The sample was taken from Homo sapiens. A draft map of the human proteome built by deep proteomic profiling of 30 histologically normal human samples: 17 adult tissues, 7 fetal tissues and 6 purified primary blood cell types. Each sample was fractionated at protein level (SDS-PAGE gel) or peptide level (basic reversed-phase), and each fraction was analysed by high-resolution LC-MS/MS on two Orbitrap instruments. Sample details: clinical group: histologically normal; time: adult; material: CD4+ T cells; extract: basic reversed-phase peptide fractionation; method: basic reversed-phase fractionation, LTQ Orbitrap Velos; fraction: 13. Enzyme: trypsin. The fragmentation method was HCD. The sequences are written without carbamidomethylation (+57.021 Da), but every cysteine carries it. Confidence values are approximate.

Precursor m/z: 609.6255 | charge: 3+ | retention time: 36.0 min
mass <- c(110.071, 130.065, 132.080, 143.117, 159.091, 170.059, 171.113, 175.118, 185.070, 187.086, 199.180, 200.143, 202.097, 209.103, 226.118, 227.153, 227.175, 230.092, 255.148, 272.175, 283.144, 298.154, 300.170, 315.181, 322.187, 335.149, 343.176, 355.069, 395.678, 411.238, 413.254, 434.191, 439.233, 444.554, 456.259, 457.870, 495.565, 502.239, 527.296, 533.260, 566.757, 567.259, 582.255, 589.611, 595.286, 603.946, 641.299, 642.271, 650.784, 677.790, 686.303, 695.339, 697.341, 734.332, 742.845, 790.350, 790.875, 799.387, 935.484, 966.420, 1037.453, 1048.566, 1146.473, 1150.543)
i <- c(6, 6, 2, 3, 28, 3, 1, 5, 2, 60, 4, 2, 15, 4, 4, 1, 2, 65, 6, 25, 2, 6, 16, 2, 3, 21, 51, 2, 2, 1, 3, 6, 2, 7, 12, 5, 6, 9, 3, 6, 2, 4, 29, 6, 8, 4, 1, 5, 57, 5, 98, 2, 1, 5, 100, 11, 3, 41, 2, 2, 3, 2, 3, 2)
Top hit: (carb)-WLLAHCGRPQTECR, probability 0.99
Monoisotopic mass: 1825.8464 Da
Share of listed intensity explained: 76%
Cleavages seen: 9 of 13
Protein match: DNA-dependent protein kinase catalytic subunit (PRKDC, P78527)
Measured neutral mass: 1825.855 Da
Order not fixed by the main ion series: G7-R8, P9-E12
Fragment annotation: 175.118 y1; 335.149 y2; 790.350 y6; 395.678 y6 2+; 502.239 y8 2+; 582.255 y9 2+; 650.784 y10 2+; 686.303 y11 2+; 457.870 y11 3+; 742.845 y12 2+; 495.565 y12 3+; 799.387 y13 2+; 533.260 y13 3+; 230.092 b1; 343.176 b2; 456.259 b3; 527.296 b4; 1146.473 y9-NH3; 642.271 y10-NH3 2+; 677.790 y11-NH3 2+; 734.332 y12-NH3 2+; 790.875 y13-NH3 2+; 202.097 a1; 315.181 a2; 603.946 parent-NH3 3+; 199.180 LL-CO internal; 209.103 AH internal; 226.118 PQ internal; 227.175 LL internal; 322.187 LAH internal; 110.071 imm(H); 159.091 imm(W)